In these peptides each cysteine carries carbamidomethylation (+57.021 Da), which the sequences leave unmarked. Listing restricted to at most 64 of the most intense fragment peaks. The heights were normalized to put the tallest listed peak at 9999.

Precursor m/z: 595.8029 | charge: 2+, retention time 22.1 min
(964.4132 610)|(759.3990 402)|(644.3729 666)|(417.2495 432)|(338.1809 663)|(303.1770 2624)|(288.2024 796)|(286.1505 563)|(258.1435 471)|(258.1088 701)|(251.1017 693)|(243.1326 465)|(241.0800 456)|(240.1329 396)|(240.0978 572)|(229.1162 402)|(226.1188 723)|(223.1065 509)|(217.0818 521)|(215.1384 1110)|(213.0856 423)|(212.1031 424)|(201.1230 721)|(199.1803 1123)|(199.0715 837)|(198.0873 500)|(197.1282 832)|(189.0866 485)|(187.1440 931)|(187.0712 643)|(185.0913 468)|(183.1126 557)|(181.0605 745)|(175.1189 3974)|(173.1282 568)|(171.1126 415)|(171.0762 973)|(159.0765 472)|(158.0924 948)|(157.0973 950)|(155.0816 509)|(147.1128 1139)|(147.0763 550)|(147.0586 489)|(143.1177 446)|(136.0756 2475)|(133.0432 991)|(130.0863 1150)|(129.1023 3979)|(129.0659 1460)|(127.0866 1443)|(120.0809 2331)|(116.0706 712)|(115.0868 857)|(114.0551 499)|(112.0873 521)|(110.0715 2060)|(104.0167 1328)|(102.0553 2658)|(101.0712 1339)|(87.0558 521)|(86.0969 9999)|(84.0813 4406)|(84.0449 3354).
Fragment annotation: 175.12 (y1 +R); 303.18 (y2 +Q); 644.37 (y5 +LID); 759.40 (y6 +D); 157.10 (b2 +VG); 158.09 (y1-NH3); 286.15 (y2-NH3); 226.12 (b3-H2O); 129.10 (a2); 84.04 (imm. Q-NH3); 86.10 (imm. L/I); 101.07 (imm. Q); 112.09 (imm. R-NH3)
Interpretation: VGSSTDLIDQR (0.99)
Mods: none
Elemental formula: C48H83N15O20
Cleavages seen: 5 of 10
Order not shown by the fragments: V1-G2, S3-T5, L7-D9

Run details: Enzymatic digestion was performed using trypsin. Peptides were fragmented with HCD.